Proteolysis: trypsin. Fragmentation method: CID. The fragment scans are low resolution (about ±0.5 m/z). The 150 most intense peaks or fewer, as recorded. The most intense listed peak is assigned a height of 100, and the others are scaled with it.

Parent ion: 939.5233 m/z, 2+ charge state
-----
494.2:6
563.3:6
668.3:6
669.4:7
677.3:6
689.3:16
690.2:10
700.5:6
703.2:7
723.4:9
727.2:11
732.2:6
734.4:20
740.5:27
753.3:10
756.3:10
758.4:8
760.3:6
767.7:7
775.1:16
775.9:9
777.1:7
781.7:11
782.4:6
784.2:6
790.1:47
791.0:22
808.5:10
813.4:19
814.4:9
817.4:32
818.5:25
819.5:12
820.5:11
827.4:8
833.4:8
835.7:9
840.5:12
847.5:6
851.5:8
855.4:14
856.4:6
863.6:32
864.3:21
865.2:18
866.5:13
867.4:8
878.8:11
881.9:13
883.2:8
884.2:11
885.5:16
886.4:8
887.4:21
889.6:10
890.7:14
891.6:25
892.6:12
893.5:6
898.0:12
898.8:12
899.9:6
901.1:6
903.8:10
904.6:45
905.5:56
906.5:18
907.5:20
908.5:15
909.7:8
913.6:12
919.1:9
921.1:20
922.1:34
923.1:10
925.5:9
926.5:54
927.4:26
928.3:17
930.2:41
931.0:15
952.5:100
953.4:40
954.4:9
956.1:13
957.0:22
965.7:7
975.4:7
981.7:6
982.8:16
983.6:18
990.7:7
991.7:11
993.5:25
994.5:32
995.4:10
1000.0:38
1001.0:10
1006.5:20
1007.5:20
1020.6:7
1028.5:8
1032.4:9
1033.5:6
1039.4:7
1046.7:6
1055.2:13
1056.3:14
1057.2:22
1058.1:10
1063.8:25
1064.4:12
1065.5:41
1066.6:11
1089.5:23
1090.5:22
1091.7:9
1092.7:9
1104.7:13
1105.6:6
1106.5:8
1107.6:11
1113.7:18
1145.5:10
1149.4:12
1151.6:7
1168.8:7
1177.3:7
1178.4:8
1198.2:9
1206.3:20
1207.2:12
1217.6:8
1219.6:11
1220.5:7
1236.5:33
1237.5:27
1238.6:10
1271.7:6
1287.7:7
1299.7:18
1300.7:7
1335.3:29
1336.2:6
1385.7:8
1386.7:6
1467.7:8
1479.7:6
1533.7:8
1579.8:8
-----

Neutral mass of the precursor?
First m/z − 1.00728, then × 2: 1877.032 Da.

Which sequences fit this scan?
VVLVEC(cam)ILPVNPEATPK
Estimated confidence: firm

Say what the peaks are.
y9 952.5; b8 926.5; y10 1065.5; precursor-H2O(2+) 930.2; y9 M+1 953.4; b11 1236.5; b11 M+1 1237.5; b8 M+1 927.4; b7 813.4; y8 855.4; b10-H2O 1104.7; b11-NH3 1219.6; y10 M+1 1066.6; y7 756.3; b7 M+1 814.4; y13 1467.7; b14 1533.7; b11-NH3 M+1 1220.5; y8 M+1 856.4; b10-H2O M+1 1105.6